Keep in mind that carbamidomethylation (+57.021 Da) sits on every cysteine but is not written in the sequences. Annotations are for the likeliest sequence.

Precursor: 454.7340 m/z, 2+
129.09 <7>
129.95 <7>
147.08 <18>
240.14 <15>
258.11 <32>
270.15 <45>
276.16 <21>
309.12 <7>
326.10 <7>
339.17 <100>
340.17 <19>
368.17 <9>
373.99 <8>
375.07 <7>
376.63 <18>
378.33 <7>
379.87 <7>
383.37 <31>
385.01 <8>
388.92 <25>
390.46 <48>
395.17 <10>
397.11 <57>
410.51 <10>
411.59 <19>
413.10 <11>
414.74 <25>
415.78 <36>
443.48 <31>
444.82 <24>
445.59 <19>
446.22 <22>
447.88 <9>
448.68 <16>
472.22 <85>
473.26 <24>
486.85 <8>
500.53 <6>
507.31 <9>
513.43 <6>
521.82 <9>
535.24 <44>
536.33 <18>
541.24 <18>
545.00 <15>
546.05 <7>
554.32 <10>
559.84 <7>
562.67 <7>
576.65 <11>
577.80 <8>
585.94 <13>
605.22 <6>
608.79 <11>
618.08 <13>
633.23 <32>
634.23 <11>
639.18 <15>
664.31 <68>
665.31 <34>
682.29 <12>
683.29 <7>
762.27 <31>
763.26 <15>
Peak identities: 147.08 is y1 +K; 276.16 is y2 +E; 472.22 is y4 +PV; 639.18 is y5 +S[Phospho]; 376.63 is y6(2+) +L; 270.15 is b2 +RL; 633.23 is b5 +S[Phospho]PV; 762.27 is b6 +E; 541.24 is y5-H3PO4; 339.17 is b3-H3PO4; 535.24 is b5-H3PO4; 664.31 is b6-H3PO4; 605.22 is a5; 473.26 is y4 isotope; 536.33 is b5-H3PO4 isotope; 634.23 is b5 isotope; 665.31 is b6-H3PO4 isotope; 763.26 is b6 isotope
Candidate peptides:
- RLS[Phospho]PVEK (confident, 99%)
Protein: Transcription factor ETV6 (Etv6, P97360)
Protein positions: 213-219
Precursor neutral mass: 907.453 Da
Order not shown by the fragments: P4-V5

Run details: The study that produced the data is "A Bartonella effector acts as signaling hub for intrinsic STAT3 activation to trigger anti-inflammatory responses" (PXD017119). In terms of species, the sample is from Mus musculus. Recorded for this sample: strain: JAWS II; extract: TiO2 phosphopeptide enrichment. The mass spectrometer was LTQ Orbitrap Elite. Fragment m/z values are accurate only to about 0.5.